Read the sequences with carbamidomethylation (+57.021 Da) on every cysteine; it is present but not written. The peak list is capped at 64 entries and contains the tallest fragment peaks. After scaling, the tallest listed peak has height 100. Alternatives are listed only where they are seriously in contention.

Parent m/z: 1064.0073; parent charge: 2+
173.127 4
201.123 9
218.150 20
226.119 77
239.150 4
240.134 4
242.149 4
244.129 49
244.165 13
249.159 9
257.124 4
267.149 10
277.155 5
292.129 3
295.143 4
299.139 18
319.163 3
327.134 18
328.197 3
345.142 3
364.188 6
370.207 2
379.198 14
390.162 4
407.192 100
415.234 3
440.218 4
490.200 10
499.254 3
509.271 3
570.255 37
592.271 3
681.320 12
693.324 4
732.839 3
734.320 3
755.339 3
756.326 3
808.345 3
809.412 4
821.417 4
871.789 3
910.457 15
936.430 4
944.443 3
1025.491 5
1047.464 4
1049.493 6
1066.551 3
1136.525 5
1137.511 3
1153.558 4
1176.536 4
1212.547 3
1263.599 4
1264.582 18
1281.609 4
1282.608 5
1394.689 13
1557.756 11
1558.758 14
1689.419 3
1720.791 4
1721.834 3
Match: (+43.01)-SLYYYIQQDTKGDYQKA
Confidence: 99%
Mods: carbamylation on the N-terminus
Measured neutral mass: 2126.000 Da
Order not fixed by the main ion series: S1-L2, G12-D13, Y14-Q15, K16-A17
Peak identities: y2 at 218.150 | y4 at 509.271 | y6 at 681.320 | y7 at 809.412 | y8 at 910.457 | y9 at 1025.491 | y10 at 1153.558 | y11 at 1281.609 | y12 at 1394.689 | y13 at 1557.756 | b2 at 244.129 | b3 at 407.192 | b4 at 570.255 | y2-NH3 at 201.123 | y3-H2O at 328.197 | y10-NH3 at 1136.525 | y11-H2O at 1263.599 | y11-NH3 at 1264.582 | b2-H2O at 226.119 | a3 at 379.198 | internal IQ at 242.149 | internal LY-CO at 249.159 | internal QQ at 257.124 | internal LY at 277.155 | internal YQ at 292.129 | internal YY-CO at 299.139 | internal YY at 327.134 | internal QDT at 345.142 | internal IQQ at 370.207 | internal LYY at 440.218 | internal YYY at 490.200 | y11 13C at 1282.608 | y13 13C at 1558.758

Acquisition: Sample source (organism): Homo sapiens. Experimental condition: material: lung tissue; clinical group: lung squamous cell carcinoma tumor; method: label-free LC-MS/MS, Q Exactive, basic reversed-phase fractionation; fraction: bRPLC fraction 08. Fragmentation type: HCD.